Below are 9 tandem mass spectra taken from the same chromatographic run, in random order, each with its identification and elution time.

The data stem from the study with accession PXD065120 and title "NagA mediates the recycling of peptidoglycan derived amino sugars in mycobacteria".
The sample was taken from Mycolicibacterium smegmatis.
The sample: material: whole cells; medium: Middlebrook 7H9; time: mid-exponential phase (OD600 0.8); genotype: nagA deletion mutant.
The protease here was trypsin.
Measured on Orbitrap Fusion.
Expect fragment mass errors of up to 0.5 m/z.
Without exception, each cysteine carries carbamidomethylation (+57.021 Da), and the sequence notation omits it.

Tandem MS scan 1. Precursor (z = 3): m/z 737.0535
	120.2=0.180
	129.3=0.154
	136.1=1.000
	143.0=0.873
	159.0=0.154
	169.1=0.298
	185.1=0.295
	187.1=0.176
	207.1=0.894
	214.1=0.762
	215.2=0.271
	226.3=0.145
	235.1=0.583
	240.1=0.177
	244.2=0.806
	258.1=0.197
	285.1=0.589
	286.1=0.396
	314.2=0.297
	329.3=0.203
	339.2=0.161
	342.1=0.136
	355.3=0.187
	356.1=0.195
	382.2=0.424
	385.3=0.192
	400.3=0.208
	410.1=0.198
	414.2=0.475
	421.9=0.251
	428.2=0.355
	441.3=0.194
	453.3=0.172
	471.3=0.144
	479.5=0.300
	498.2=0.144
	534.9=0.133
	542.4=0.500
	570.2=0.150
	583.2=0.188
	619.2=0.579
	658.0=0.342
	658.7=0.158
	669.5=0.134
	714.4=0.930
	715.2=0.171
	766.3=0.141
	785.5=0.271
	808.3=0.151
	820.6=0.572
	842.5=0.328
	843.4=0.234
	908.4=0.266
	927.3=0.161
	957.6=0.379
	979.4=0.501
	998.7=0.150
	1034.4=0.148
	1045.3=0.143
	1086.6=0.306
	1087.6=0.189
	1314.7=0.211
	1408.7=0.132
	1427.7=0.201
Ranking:
1. AAAAADVVILDLEDGAGDKPAAR: 0.99
Peak identities:
143.0 → b2
214.1 → b3
285.1 → b4
329.3 → y6^2
356.1 → b5
414.2 → y4
421.9 → y9^2
453.3 → b6-H2O
471.3 → b6
479.5 → y10^2
534.9 → y11-H2O^2
542.4 → y5
570.2 → b7
658.0 → y13^2
669.5 → b8
714.4 → y7
785.5 → y8
820.6 → y16^2
842.5 → y9
927.3 → y18^2
957.6 → y10
998.7 → y20^2
1034.4 → y21^2
1086.6 → y11
1087.6 → y11 13C
1314.7 → y13
1427.7 → y14
Eluted at 77.8 min

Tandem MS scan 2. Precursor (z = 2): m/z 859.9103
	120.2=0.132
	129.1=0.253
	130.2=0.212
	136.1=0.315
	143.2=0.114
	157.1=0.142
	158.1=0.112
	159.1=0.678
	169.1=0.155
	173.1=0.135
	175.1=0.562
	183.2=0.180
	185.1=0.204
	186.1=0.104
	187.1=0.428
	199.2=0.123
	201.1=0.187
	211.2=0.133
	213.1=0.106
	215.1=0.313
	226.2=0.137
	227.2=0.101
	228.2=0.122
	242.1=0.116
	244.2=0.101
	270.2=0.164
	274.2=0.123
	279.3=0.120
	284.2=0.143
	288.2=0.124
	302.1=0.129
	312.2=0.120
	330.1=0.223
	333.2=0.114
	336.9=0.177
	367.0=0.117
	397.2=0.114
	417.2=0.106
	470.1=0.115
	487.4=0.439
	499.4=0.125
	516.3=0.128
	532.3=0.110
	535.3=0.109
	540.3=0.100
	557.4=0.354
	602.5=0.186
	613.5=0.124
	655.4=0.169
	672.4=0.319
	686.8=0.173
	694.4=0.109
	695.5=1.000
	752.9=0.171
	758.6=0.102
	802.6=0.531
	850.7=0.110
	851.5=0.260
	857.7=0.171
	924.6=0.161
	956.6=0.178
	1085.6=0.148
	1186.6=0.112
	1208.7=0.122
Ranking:
1. DVDWTEWDDLLRR: 0.99
Peak identities:
157.1 → y1-H2O
159.1 → immonium W
175.1 → y1
187.1 → a2
215.1 → b2
302.1 → a3
312.2 → b3-H2O
330.1 → b3
487.4 → y7^2
516.3 → b4
557.4 → y4
602.5 → y9^2
655.4 → y5-NH3
672.4 → y5
695.5 → y10^2
752.9 → y11^2
802.6 → y12^2
1085.6 → y8-NH3
1186.6 → y9-NH3
Eluted at 102.8 min

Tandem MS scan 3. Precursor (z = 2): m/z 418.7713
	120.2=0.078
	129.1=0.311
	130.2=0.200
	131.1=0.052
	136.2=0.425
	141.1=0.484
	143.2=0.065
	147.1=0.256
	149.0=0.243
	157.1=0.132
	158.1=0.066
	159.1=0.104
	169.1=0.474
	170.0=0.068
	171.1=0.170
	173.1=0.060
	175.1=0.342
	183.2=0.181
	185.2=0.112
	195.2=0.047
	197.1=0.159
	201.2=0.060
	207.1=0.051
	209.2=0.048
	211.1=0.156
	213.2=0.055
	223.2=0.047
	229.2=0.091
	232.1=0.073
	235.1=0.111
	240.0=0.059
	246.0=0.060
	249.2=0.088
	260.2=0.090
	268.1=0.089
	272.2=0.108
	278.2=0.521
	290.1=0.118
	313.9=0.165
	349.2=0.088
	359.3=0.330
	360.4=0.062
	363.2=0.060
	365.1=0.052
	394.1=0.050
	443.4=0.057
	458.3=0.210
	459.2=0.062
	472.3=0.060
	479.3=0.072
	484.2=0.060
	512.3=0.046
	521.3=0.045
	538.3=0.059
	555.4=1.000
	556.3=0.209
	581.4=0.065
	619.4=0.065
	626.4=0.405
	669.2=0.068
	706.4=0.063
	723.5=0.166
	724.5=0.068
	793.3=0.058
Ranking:
1. LPAPVIAR: 0.99
Peak identities:
157.1 → y1-H2O
175.1 → y1
183.2 → a2
211.1 → b2
278.2 → y5^2
313.9 → y6^2
359.3 → y3
360.4 → y3 13C
458.3 → y4
459.2 → y4 13C
538.3 → y5-NH3
555.4 → y5
556.3 → y5 13C
626.4 → y6
706.4 → y7-NH3
723.5 → y7
724.5 → y7 13C
Eluted at 38.2 min

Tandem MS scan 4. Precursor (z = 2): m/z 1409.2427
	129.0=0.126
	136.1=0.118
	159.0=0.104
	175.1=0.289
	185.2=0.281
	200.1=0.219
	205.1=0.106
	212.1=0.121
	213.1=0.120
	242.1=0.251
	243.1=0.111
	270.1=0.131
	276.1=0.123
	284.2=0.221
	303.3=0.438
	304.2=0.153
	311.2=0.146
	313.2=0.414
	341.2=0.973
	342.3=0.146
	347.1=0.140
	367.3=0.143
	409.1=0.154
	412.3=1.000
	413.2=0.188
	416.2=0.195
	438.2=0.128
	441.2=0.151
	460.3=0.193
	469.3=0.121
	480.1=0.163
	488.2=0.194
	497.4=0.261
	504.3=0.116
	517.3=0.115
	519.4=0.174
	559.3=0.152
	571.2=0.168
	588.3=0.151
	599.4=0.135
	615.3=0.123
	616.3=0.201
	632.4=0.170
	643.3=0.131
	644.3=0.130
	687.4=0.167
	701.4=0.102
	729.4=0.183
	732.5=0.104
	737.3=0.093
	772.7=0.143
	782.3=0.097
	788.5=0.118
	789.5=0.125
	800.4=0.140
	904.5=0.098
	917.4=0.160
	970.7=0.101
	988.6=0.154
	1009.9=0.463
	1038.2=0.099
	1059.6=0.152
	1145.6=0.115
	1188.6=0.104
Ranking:
1. VLQAIGFAPNVEGYGLEAAGVELTDRK: 0.99
Peak identities:
129.0 → y1-H2O
136.1 → immonium Y
185.2 → a2
303.3 → y2
313.2 → a3
341.2 → b3
412.3 → b4
413.2 → b4 13C
497.4 → a5
519.4 → y4
615.3 → y5-NH3
632.4 → y5
701.4 → a7
729.4 → b7
782.3 → b8-H2O
800.4 → b8
917.4 → y8
988.6 → y9
1009.9 → y19^2
1059.6 → y10
1188.6 → y11
Eluted at 98.1 min

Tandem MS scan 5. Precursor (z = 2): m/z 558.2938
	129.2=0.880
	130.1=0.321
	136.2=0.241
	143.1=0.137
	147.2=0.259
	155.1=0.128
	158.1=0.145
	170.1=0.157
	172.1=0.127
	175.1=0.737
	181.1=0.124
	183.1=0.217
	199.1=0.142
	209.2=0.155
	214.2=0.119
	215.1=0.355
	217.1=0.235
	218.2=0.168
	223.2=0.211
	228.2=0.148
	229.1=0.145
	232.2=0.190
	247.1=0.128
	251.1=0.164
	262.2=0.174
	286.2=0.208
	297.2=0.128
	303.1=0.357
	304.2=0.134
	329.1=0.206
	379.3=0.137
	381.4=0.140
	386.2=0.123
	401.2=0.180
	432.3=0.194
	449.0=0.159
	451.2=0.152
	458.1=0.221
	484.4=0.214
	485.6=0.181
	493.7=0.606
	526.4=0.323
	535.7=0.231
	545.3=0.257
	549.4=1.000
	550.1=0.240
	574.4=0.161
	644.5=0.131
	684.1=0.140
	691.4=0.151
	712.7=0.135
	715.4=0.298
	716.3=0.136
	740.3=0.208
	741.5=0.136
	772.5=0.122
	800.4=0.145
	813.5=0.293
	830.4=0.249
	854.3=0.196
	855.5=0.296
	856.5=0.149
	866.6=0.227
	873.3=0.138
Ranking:
1. ERDGLLEAGR: 0.99
Peak identities:
158.1 → y1-NH3
175.1 → y1
214.2 → y2-H2O
215.1 → y2-NH3
232.2 → y2
303.1 → y3
401.2 → b3
432.3 → y4
458.1 → b4
493.7 → y9^2
545.3 → y5
549.4 → parent-H2O^2
715.4 → y7
716.3 → y7 13C
813.5 → b7
830.4 → y8
Eluted at 26.3 min

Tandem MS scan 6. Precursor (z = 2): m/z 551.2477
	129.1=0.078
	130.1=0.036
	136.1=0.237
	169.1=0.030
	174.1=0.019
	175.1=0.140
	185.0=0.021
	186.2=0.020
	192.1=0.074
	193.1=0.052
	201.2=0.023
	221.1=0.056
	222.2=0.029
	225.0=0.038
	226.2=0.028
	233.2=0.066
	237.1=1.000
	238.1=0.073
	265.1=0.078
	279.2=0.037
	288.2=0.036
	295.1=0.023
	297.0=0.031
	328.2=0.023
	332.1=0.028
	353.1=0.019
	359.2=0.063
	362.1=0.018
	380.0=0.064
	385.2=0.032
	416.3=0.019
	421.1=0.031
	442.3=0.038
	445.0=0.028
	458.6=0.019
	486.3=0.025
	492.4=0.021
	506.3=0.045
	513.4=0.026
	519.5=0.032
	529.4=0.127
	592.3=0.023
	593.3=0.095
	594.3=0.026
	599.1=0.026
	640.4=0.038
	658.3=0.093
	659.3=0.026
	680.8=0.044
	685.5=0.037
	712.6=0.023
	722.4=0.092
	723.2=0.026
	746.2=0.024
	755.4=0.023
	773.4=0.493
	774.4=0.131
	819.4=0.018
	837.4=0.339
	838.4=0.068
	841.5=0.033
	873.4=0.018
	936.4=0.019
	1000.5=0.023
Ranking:
1. TYDESM[Oxidation]ALR: 0.99
Peak identities:
136.1 → immonium Y
175.1 → y1
237.1 → a2
265.1 → b2
288.2 → y2
359.2 → y3
362.1 → b3-H2O
506.3 → y4
593.3 → y5
594.3 → y5 13C
722.4 → y6
723.2 → y6 13C
819.4 → y7-H2O
837.4 → y7
838.4 → y7 13C
1000.5 → y8
Eluted at 26.7 min

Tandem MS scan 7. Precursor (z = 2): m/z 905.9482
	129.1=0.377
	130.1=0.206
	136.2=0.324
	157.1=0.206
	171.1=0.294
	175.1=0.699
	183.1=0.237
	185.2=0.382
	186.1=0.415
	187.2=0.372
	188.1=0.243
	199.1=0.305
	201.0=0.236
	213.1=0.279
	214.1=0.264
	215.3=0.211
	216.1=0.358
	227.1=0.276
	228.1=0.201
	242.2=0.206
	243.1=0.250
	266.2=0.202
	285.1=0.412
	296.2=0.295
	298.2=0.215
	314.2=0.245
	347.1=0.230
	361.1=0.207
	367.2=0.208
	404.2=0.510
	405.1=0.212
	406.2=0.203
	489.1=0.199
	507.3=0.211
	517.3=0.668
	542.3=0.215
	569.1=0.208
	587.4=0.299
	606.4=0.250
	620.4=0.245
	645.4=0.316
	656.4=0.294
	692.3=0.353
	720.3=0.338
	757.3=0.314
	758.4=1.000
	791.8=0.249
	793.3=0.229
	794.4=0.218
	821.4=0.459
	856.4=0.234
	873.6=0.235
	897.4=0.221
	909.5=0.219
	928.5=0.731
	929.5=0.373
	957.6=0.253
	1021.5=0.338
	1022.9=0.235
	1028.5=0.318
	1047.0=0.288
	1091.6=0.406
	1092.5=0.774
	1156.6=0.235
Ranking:
1. VTLEYIATVTPGEM[Oxidation]DR: 0.99
Peak identities:
136.2 → immonium Y
157.1 → y1-H2O
175.1 → y1
183.1 → b2-H2O
201.0 → b2
296.2 → b3-H2O
314.2 → b3
606.4 → b5
720.3 → y6
821.4 → y7
856.4 → y15^2
1021.5 → y9
1091.6 → b10
1092.5 → y10
Eluted at 73.0 min

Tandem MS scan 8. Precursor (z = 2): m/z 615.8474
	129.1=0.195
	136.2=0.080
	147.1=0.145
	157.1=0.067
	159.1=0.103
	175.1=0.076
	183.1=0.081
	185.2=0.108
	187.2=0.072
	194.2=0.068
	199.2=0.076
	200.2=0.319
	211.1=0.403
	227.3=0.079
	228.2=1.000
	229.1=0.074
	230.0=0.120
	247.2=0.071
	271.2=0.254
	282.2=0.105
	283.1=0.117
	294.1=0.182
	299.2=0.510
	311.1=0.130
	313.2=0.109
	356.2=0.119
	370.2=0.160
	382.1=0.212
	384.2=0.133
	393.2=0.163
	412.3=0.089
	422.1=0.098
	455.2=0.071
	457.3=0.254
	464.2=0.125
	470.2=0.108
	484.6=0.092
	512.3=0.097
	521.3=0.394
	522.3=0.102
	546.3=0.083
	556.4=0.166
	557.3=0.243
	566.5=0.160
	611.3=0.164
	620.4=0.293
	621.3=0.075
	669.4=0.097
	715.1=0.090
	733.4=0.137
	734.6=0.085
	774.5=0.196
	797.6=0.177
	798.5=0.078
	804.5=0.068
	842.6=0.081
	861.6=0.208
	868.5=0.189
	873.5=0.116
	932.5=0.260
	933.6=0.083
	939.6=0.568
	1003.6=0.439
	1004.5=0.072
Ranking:
1. VQAAGAIVGAVM[Oxidation]K: 0.99
Peak identities:
129.1 → y1-H2O
147.1 → y1
200.2 → a2
211.1 → b2-NH3
228.2 → b2
271.2 → a3
282.2 → b3-NH3
294.1 → y2
299.2 → b3
370.2 → b4
393.2 → y3
464.2 → y4
521.3 → y5
522.3 → y5 13C
566.5 → y12^2
611.3 → b7
620.4 → y6
621.3 → y6 13C
733.4 → y7
734.6 → y7 13C
804.5 → y8
861.6 → y9
932.5 → y10
933.6 → y10 13C
1003.6 → y11
1004.5 → y11 13C
Eluted at 41.3 min

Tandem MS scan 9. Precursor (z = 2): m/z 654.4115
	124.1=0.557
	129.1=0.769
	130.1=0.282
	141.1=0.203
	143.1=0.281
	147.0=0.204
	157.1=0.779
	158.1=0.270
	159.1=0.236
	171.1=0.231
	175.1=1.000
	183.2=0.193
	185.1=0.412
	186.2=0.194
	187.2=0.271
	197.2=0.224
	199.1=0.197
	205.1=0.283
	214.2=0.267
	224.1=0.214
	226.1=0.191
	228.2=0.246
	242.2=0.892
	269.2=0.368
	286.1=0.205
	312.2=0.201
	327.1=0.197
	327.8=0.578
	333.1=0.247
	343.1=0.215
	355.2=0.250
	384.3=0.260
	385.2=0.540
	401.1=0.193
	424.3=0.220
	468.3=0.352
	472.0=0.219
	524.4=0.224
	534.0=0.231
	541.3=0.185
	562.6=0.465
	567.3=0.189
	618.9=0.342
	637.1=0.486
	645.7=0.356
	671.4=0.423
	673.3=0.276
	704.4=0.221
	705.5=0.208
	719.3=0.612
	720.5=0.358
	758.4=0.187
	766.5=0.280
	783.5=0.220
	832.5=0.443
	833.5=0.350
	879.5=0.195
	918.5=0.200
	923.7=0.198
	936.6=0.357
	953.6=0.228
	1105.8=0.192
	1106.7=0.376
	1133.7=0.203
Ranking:
1. ALGLGLEIRPLR: 0.99
Peak identities:
157.1 → a2
175.1 → y1
185.1 → b2
214.2 → a3
224.1 → b3-H2O
242.2 → b3
327.1 → a4
355.2 → b4
384.3 → a5
385.2 → y3
534.0 → y9^2
541.3 → y4
562.6 → y10^2
618.9 → y11^2
645.7 → parent-H2O^2
766.5 → y6-NH3
783.5 → y6
879.5 → y7-NH3
923.7 → b9
953.6 → y8
1105.8 → y10-H2O or a11
1133.7 → b11
Eluted at 66.8 min